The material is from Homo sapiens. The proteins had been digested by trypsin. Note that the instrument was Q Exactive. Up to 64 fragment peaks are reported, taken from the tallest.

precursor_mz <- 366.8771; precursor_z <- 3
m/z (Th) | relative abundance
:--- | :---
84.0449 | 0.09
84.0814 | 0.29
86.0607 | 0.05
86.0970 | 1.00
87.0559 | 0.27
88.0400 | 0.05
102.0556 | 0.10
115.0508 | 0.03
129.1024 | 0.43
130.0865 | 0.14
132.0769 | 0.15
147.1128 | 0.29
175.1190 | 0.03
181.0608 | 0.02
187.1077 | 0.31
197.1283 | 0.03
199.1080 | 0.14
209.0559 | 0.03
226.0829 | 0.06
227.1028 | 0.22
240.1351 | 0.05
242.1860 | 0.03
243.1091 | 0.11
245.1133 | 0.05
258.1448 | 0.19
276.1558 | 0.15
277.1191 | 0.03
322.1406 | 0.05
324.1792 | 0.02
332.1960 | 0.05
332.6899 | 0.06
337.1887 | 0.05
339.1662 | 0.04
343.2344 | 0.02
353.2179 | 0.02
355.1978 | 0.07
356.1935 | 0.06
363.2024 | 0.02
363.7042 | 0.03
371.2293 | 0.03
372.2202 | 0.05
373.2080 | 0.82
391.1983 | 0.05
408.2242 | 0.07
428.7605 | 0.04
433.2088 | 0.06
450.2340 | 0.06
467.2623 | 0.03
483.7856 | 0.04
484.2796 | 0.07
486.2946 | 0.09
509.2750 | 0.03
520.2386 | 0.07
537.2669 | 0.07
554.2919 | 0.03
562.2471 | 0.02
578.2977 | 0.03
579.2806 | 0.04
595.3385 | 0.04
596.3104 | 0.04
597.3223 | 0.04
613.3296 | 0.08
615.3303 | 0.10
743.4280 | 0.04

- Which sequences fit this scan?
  {"NQLKELPEK": 0.99}

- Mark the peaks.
  imm(E-H2O) = 84.0449 | imm(K-NH3) = 84.0814 | imm(L/I) = 86.0970 | a1 = 87.0559 | imm(E) = 102.0556 | y1-H2O = 129.1024 | y1-NH3 = 130.0865 | y1 = 147.1128 | y3²⁺ = 187.1077 | internal-PE-CO = 199.1080 | b2-NH3 = 226.0829 | internal-PE = 227.1028 | internal-LK = 242.1860 | b2 = 243.1091 | y2-H2O = 258.1448 | y2 = 276.1558 | b3-NH3 = 339.1662 | internal-LKE-H2O = 353.2179 | y3-H2O = 355.1978 | b3 = 356.1935 | internal-LKE = 371.2293 | y6²⁺ = 372.2202 | y3 = 373.2080 | y7²⁺ = 428.7605 | b4-NH3 = 467.2623 | y8-H2O²⁺ = 483.7856 | y4 = 486.2946 | b5-NH3 = 596.3104 | y5-H2O = 597.3223 | b5 = 613.3296 | y5 = 615.3303 | y6 = 743.4280